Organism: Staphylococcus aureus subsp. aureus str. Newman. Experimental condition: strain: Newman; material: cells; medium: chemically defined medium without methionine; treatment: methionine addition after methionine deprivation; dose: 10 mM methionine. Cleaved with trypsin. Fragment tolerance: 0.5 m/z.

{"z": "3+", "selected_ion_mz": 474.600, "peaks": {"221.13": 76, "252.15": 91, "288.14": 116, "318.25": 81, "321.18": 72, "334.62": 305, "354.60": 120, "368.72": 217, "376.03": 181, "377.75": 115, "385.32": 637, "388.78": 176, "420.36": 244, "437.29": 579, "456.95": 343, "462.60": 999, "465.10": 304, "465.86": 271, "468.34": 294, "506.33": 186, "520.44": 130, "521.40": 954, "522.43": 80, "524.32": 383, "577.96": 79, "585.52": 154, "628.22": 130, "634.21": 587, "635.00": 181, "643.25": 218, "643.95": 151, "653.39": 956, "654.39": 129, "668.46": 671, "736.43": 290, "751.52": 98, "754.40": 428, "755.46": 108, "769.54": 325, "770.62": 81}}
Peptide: R(+10.01)GGGVSETFTVR(+10.01)K(+8.01) (99%)
Formula: C41[13C]18H100N10[15N]10O19 | Cleavages seen: 7 of 12 | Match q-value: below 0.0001 | Precursor neutral mass: 1420.778 Da | Order not shown by the fragments: R1-V5, V11-R12
Explained peaks: 653.39 [b7], 521.40 [y4], 668.46 [y5], 385.32 [y6²⁺], 634.21 [b12²⁺], 437.29 [b5], 754.40 [b8], 524.32 [b6], 769.54 [y6], 736.43 [b8-H2O], 420.36 [y3], 368.72 [b8-H2O²⁺], 506.33 [b6-H2O], 654.39 [b7 M+1], 377.75 [b8²⁺], 755.46 [b8 M+1], 751.52 [y6-H2O], 770.62 [y6 M+1], 318.25 [b7-H2O²⁺], 522.43 [y4 M+1]